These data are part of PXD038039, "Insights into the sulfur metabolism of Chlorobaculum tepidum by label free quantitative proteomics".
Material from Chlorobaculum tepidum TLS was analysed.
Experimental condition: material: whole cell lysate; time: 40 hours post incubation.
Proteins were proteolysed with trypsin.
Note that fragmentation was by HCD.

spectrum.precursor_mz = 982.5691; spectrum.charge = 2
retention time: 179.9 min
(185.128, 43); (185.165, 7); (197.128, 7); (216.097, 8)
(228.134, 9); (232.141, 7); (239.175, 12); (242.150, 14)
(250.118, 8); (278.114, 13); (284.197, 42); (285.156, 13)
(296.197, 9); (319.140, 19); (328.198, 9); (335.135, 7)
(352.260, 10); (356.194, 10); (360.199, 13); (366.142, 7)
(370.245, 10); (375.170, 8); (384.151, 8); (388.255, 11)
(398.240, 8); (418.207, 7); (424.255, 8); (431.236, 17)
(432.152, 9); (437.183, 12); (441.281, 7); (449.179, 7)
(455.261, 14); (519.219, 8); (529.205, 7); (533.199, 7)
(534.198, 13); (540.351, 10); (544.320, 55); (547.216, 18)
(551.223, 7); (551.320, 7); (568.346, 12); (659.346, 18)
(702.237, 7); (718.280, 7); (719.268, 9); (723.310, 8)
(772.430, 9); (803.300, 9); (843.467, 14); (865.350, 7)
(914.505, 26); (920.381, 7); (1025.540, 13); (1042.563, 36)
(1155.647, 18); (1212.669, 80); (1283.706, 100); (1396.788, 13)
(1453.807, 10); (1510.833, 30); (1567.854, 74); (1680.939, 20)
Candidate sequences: {"ALVIGGGIAGIQAALDIAGAGR": "99%"}
PTMs: none
Monoisotopic mass: 1963.1215 Da
Precursor error: +1.1 ppm
Explained intensity: 66%
Bonds covered: 18 of 21
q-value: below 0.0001
Source protein: Heterodisulfide reductase, subunit A (hdrA-2, Q8KD11)
Species: Chlorobaculum tepidum
Residues whose order the peaks leave open: A1-L2, G19-A20, G21-R22
Identified fragments: y14+ (1283.706); y13+ (1212.669); y18+ (1567.854); y6+ (544.320); b2+ (185.128); b3+ (284.197); y11+ (1042.563); y17+ (1510.833); y10+ (914.505); y19+ (1680.939); y7+ (659.346); y12+ (1155.647); y5+ (431.236); int. IQ (242.150); y9+ (843.467); int. IGGG (285.156); y11-NH3+ (1025.540); y4+ (360.199); y15+ (1396.788); b7+ (568.346); a7+ (540.351); y16+ (1453.807); int. IGG (228.134); y8+ (772.430); y2+ (232.141)